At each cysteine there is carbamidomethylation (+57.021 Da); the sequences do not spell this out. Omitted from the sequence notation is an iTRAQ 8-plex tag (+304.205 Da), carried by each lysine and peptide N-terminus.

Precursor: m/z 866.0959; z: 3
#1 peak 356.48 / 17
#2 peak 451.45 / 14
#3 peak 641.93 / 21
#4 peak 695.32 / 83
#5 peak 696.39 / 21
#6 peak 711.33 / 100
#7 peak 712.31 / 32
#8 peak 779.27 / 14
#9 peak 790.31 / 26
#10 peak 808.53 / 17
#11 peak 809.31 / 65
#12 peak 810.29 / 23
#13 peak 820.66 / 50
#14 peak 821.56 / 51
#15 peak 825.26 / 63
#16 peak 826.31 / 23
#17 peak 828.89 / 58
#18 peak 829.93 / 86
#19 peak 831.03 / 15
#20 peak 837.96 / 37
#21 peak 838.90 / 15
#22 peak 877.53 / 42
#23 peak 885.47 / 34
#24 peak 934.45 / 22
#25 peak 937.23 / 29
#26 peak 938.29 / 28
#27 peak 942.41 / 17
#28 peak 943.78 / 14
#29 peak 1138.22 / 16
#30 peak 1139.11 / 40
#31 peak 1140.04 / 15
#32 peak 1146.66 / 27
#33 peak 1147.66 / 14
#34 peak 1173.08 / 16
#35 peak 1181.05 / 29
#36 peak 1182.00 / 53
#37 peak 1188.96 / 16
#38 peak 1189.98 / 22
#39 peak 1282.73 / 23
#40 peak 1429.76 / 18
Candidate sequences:
1. DGGQQFSEEFQTLNP[Oxidation]M[Oxidation]K (confidence 0.90)
Elemental formula: C98[13C]14H174N28[15N]2O38S
Theoretical neutral mass: 2595.2736 Da
Explained intensity: 40%
Cleavages seen: 9 of 16
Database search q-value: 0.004
Protein: Maleylacetoacetate isomerase (Gstz1, P57113)
Location: 41-57
Observed mass: 2595.266 Da
Peaks accounted for: 356.48: y3++ | 451.45: y1 | 641.93: b9++ | 711.33: y3 | 712.31: y3 M+1 | 779.27: b11++ | 790.31: b5 | 825.26: y4 | 826.31: y4 M+1 | 829.93: b12++ | 877.53: b13-H2O++ | 934.45: b14-H2O++ | 937.23: b6 | 943.78: b14++ | 1429.76: b10

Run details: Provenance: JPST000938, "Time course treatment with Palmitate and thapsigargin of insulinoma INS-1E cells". Sampled organism(s): Rattus rattus. Rat INS-1E insulinoma cells were treated with palmitate or thapsigargin over a time course (0, 4, 16, 24 h) in biological duplicate, each set labelled with iTRAQ 8-plex. The study maps the beta-cell proteome response to lipotoxicity and ER stress. Conditions of this sample: material: INS-1E insulinoma cells; strain: INS-1E. For digestion, trypsin was used. MS/MS on LTQ Orbitrap Velos, fragmentation by CID. Fragment m/z values are accurate only to about 0.5.